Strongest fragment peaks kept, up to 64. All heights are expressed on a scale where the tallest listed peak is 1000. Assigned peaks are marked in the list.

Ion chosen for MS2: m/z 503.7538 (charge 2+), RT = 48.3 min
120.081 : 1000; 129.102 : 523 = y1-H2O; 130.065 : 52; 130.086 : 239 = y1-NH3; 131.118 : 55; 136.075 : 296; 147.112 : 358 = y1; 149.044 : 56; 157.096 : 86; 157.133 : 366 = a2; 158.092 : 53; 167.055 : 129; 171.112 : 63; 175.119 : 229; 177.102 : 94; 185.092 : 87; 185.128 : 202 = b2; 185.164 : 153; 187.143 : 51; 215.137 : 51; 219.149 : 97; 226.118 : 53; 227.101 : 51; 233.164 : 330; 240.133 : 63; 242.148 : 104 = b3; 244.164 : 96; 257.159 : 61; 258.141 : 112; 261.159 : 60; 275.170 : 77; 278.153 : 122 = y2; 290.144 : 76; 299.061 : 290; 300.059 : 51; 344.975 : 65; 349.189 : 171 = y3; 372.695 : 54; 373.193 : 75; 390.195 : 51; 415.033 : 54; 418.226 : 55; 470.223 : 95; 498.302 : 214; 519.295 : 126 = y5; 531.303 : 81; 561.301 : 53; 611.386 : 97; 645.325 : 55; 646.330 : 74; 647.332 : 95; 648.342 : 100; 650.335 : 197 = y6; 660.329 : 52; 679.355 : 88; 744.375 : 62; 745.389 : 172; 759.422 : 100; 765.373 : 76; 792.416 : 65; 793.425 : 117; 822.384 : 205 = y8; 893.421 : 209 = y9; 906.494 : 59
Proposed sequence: IAGN(+0.98)MGLAMK, probability 0.99
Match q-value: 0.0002

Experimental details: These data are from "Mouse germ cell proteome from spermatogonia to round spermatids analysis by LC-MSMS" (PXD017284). Source organism: Mus musculus. Proteins were proteolysed with trypsin. The spectra come from Q Exactive HF, and fragmentation was by HCD.